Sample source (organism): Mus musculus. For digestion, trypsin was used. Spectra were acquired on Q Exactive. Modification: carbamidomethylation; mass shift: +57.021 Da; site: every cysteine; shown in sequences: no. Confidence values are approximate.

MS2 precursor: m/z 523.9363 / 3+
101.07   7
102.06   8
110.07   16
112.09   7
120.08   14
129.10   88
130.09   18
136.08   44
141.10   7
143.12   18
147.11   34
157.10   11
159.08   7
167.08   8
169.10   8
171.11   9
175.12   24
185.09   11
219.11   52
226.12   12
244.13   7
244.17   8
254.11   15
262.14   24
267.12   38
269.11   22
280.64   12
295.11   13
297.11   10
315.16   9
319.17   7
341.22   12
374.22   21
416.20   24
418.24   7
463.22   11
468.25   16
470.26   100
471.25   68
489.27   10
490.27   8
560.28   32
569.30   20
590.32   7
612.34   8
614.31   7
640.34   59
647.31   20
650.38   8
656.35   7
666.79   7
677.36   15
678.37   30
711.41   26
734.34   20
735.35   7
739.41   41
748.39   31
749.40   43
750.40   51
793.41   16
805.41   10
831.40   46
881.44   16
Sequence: SRVPEAVPSSPGSGSR 0.99
Modifications: none | Precursor mass error: -2.3 ppm | Intensity explained: 28% | Cleavages seen: 10 of 15 | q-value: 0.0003 | Taxon: Mus musculus | Precursor neutral mass: 1568.787 Da | Order not fixed by the main ion series: S1-V3, P4-E5, G12-S13, G14-S15
Identified fragments: 102.06 is imm E, 112.09 is imm R-NH3, 175.12 is y(1), 280.64 is y(6) 2+, 315.16 is y(7)-H2O 2+, 319.17 is y(3), 416.20 is y(9) 2+, 463.22 is y(5), 560.28 is y(6), 569.30 is b(5), 612.34 is a(6), 614.31 is y(13) 2+, 640.34 is b(6), 647.31 is y(7), 711.41 is a(7), 734.34 is y(8), 739.41 is b(7), 831.40 is y(9)